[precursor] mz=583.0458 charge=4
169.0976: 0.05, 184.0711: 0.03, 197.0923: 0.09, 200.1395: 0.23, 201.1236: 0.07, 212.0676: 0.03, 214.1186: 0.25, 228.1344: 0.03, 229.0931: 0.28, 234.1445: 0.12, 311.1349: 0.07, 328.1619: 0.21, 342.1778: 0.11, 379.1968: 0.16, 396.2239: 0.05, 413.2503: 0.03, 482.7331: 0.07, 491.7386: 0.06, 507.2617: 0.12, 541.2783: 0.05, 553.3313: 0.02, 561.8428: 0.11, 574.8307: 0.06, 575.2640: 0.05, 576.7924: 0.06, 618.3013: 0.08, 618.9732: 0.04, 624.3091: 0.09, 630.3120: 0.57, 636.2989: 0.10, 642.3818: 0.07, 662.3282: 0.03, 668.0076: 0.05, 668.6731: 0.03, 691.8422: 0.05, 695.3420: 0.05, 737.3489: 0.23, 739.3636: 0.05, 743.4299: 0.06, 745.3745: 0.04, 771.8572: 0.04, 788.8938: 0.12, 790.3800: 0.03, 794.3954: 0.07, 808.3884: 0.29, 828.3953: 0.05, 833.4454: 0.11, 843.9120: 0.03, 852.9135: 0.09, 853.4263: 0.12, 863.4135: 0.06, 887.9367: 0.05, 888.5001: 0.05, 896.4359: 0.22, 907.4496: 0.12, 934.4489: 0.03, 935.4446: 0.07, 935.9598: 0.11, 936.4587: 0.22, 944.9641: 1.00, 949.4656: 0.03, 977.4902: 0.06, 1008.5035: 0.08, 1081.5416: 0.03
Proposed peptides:
* VNNIPSQSTRHSTVATEC(+57.02)LSK [99%]
Chemical formula: C95H161N31O35S; Explained intensity: 69%; Backbone bonds with an ion: 14 of 20; From protein: Breast cancer type 1 susceptibility protein (BRCA1, P38398); Location: 1234-1254; Species: Homo sapiens; Neutral mass: 2328.154 Da; Residues the ladder does not order: V1-N2, T9-S12, C18-L19, S20-K21
Peak labels: 197.09 is b2-NH3+, 200.14 is int(NI-CO), 201.12 is int(TV), 214.12 is b2+, 228.13 is int(NI), 229.09 is int(NN), 234.14 is y2+, 311.13 is b3-NH3+, 328.16 is b3+, 342.18 is int(NNI), 507.26 is y4+, 630.31 is y17+++, 636.30 is y5+, 668.01 is y18+++, 737.35 is y6+, 745.37 is y13++, 788.89 is y14++, 790.38 is y7-H2O+, 808.39 is y7+, 843.91 is y15-H2O++, 852.91 is y15++, 896.44 is y16++, 907.45 is y8+, 935.96 is y17-H2O++, 936.46 is y17-NH3++, 944.96 is y17++, 1008.50 is y9+

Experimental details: The material is from Homo sapiens. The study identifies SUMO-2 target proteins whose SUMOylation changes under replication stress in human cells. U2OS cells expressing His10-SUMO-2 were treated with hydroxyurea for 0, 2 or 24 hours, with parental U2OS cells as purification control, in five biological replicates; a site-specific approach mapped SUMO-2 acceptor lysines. Sample details: strain: U2OS; treatment: untreated; time: 0 h; extract: His10-SUMO-2 conjugate purification (denaturing). The enzyme used for digestion was trypsin. Fragmented using HCD.